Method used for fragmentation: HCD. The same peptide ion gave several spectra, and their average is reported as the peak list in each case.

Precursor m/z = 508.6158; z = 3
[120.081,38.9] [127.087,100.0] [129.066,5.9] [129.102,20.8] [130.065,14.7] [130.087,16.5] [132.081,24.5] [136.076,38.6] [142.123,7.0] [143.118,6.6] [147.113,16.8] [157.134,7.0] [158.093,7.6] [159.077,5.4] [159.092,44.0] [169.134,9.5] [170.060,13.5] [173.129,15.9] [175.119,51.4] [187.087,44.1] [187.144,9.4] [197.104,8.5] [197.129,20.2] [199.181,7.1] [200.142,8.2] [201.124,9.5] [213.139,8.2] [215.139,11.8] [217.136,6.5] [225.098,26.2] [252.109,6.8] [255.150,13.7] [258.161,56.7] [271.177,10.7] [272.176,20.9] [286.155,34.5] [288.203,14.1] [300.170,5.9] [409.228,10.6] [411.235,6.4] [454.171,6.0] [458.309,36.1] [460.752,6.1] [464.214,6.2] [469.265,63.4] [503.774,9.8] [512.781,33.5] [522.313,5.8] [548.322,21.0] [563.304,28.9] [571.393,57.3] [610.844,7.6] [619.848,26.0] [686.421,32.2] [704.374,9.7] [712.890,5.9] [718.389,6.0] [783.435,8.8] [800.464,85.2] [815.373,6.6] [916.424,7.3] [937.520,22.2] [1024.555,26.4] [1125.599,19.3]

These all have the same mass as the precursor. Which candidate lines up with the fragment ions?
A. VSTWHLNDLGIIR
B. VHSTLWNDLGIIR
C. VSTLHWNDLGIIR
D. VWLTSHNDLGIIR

Which one? D, VWLTSHNDLGIIR. The matched b and y ions number 7 for A, 7 for B, 7 for C and 15 for D.

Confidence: near certain
Peak identities: {"y1-NH3": 158.09, "Imm-W": 159.09, "y1": 175.12, "LT-CO internal": 187.14, "SH-CO internal": 197.10, "LT-H2O internal": 197.13, "LT internal": 215.14, "SH internal": 225.10, "HN internal": 252.11, "a2": 258.16, "y2-NH3": 271.18, "WL-CO internal": 272.18, "b2": 286.16, "y2": 288.20, "WL internal": 300.17, "SHND internal": 454.17, "y4": 458.31, "y8-NH3++": 460.75, "y8++": 469.27, "y9-H2O++": 503.77, "y9++": 512.78, "y10++": 563.30, "y5": 571.39, "y11-H2O++": 610.84, "y11++": 619.85, "y6": 686.42, "y12-NH3++": 704.37, "y12++": 712.89, "y7-NH3": 783.44, "y7": 800.46, "y8": 937.52, "y9": 1024.56, "y10": 1125.60}